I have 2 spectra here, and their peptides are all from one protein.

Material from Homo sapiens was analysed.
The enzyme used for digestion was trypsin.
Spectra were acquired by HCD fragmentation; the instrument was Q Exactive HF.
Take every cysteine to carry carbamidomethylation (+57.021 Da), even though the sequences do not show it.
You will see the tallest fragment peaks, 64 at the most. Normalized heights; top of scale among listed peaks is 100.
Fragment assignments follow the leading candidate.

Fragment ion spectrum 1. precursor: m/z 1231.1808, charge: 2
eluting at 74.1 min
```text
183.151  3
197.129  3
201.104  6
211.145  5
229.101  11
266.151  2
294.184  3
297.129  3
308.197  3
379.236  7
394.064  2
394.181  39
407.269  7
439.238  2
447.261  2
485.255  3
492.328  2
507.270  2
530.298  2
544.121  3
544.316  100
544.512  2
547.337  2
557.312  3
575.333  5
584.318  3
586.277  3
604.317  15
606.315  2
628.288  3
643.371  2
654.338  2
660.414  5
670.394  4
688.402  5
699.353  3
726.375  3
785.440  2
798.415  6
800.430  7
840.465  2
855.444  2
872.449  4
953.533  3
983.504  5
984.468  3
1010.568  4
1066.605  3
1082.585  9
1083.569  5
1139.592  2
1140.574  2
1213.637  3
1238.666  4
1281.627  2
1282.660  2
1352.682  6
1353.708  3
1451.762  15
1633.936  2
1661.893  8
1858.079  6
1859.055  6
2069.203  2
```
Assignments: 294.184 is internal-PVP; 297.129 is y2; 308.197 is internal-PIP; 394.181 is y3; 407.269 is internal-VPIP; 439.238 is internal-PLPM; 485.255 is b4; 507.270 is y4; 584.318 is b5; 604.317 is y5; 699.353 is b6; 726.375 is b14(2+); 798.415 is b7; 800.430 is y7; 855.444 is b8; 983.504 is b9; 1010.568 is y9; 1139.592 is b11; 1238.666 is b12; 1352.682 is b13; 1451.762 is b14; 1661.893 is b16
Possible sequences:
1. YAHLVDVGQVGVNVPIPVPLPMF 99%

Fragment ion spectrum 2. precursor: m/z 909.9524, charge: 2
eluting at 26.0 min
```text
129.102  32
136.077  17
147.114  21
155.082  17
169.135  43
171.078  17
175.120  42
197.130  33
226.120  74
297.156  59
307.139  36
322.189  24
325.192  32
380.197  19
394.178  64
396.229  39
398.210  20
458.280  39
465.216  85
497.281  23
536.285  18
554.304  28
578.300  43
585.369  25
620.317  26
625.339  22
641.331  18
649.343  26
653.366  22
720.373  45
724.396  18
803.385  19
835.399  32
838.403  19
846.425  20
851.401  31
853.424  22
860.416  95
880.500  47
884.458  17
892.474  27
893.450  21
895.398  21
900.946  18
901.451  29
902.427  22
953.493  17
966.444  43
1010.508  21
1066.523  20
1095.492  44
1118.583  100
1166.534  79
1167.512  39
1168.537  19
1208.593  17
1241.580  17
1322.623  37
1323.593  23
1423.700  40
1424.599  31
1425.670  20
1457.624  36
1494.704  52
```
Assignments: 129.102 is y1-18; 147.114 is y1; 169.135 is a2; 197.130 is b2; 226.120 is internal-PQ; 297.156 is internal-PQA; 307.139 is y2; 325.192 is b3; 394.178 is y3; 396.229 is b4; 465.216 is y4; 497.281 is b5; 578.300 is y5; 625.339 is internal-PQATK[Formyl]A; 649.343 is y6; 653.366 is b6; 720.373 is y7; 724.396 is b7; 803.385 is y15-17(2+); 835.399 is y8; 851.401 is y16-18(2+); 853.424 is b8; 860.416 is y16(2+); 900.946 is parent-18(2+); 901.451 is parent-18(2+) isotope; 966.444 is y9; 1095.492 is y10; 1166.534 is y11; 1241.580 is b12; 1322.623 is y12; 1494.704 is y14
Possible sequences:
1. VPQATK[Formyl]AEMDAAIASCK 90%

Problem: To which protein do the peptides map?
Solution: Methylmalonate-semialdehyde/malonate-semialdehyde dehydrogenase [acylating], mitochondrial (ALDH6A1, Q02252).

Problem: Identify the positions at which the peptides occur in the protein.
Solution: VPQATKAEMDAAIASCK (71-87), YAHLVDVGQVGVNVPIPVPLPMF (460-482).

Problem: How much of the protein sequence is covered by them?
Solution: Of 535 residues, they cover 40 (7%).